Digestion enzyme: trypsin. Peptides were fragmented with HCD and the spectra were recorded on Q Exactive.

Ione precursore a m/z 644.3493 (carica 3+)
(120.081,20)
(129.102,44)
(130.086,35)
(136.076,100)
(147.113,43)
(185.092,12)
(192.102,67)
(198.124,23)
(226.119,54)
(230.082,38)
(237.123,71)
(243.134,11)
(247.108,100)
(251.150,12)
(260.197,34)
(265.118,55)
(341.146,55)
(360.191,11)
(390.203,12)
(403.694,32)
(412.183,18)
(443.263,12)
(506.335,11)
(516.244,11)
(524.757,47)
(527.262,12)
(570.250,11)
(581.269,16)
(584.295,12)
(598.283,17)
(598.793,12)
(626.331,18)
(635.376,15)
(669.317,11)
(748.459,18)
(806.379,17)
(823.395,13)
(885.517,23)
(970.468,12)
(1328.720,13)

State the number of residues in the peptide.
Peptide length = 17 residues.

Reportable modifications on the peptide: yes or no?
Negative.

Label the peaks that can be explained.
  147.11 y_1 +K
  260.20 y_2 +L
  506.34 y_4 +FV
  635.38 y_5 +E
  748.46 y_6 +I
  885.52 y_7 +H
  443.26 y_7^2
  1328.72 y_12
  265.12 b_2 +YT
  129.10 y_1-H2O
  130.09 y_1-NH3
  247.11 b_2-H2O
  360.19 b_3-H2O
  237.12 a_2
  198.12 int(PQ-CO)
  226.12 int(PQ)
  243.13 int(IE)
  251.15 int(HI)
  341.15 int(PQD)
  390.20 int(IEF)
  412.18 int(PQDA)
  527.26 int(HIEF)
  570.25 int(PQDASA)
  120.08 imm F
  136.08 imm Y

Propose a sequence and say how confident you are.
#1 YTIPQDASAVHIEFVLK | 99%

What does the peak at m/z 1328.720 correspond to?
m/z 1328.720 is due to y_12, that is, the last 12 residues (DASAVHIEFVLK), charge 1+.

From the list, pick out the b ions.
b2.